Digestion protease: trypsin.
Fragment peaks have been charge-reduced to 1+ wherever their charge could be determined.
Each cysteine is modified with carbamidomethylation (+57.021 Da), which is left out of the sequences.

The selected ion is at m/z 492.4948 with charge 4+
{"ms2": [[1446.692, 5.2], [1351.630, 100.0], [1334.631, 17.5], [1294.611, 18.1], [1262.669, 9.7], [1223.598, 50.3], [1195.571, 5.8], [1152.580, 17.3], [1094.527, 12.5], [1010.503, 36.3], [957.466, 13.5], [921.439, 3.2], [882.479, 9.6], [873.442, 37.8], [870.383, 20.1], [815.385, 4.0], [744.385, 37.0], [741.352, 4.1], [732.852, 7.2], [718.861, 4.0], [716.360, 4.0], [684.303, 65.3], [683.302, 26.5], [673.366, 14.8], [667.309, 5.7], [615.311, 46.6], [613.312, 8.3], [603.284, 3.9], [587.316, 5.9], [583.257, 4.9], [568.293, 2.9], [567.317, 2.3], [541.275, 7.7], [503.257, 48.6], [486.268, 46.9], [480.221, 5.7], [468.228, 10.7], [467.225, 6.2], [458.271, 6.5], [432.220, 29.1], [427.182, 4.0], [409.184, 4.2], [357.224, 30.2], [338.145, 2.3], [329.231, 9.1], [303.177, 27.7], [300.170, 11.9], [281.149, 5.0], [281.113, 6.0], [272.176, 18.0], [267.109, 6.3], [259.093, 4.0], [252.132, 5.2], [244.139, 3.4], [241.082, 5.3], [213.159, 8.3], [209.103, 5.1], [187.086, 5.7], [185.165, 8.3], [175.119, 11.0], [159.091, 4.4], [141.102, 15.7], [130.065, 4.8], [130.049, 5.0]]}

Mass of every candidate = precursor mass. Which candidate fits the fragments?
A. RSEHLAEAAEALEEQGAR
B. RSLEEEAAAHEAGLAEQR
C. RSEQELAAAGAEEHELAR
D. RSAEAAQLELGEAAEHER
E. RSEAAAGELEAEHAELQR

B; RSLEEEAAAHEAGLAEQR. Matched b and y ions: 5 for A, 23 for B, 3 for C, 2 for D and 4 for E.

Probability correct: 0.99
Marked peaks: 175.119 -> y1, 209.103 -> int AH, 241.082 -> int EE-H2O, 244.139 -> b2, 252.132 -> y4²⁺, 259.093 -> int EE, 267.109 -> int HE, 303.177 -> y2, 329.231 -> a3, 338.145 -> int AHE, 357.224 -> b3, 409.184 -> int AAHE, 432.220 -> y3, 458.271 -> a4, 486.268 -> b4, 503.257 -> y4, 541.275 -> y10²⁺, 587.316 -> a5, 603.284 -> b11-H2O²⁺, 615.311 -> b5, 667.309 -> b13-H2O²⁺, 673.366 -> y6, 732.852 -> b14²⁺, 741.352 -> y14²⁺, 744.385 -> y7, 815.385 -> b7, 873.442 -> y8, 957.466 -> b9, 1010.503 -> y9, 1094.527 -> b10, 1152.580 -> y11, 1223.598 -> y12, 1294.611 -> b12, 1334.631 -> y13-H2O, 1351.630 -> b13, 1446.692 -> b14-H2O